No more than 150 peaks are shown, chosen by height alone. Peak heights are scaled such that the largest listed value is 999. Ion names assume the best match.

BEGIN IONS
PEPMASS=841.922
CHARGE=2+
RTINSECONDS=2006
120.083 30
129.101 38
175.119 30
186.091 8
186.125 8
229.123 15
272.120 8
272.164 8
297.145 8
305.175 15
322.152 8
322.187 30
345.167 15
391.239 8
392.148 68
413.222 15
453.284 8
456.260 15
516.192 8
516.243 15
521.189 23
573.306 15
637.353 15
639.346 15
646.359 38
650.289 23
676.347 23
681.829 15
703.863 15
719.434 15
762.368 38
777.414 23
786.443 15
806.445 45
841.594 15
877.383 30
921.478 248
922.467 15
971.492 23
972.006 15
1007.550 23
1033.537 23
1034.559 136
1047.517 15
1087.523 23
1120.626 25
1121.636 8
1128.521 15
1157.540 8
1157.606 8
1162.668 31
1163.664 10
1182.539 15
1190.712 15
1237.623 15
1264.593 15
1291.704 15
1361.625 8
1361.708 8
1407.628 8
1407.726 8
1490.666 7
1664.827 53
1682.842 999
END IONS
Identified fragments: [(175.119, "y1"), (322.187, "y2"), (719.434, "y6"), (806.445, "y7"), (921.478, "y8"), (1034.559, "y9"), (1162.668, "y10"), (1291.704, "y11"), (646.359, "y11++"), (703.863, "y12++"), (777.414, "y13++"), (392.148, "b3"), (521.189, "b4"), (762.368, "b6"), (877.383, "b7"), (637.353, "y11-H2O++"), (1682.842, "prec"), (120.083, "imm F"), (1163.664, "y10 13C")]
What it could be:
1. [Acetyl]-SFDEKLDSGLNLFR: 99%
Modifications: acetylation on the N-terminus; Molecular formula: C75H115N19O25; Share of listed intensity explained: 73%; Bonds covered: 10 of 13; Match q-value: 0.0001; Residues the ladder does not order: G9-L12

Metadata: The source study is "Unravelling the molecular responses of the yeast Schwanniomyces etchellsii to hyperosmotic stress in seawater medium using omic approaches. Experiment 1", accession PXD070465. Sample conditions: organism: Schwanniomyces etchellsii; strain: CECT 11406; material: yeast cells. Peptides were generated by digestion with trypsin. Acquisition was done on TripleTOF 6600+.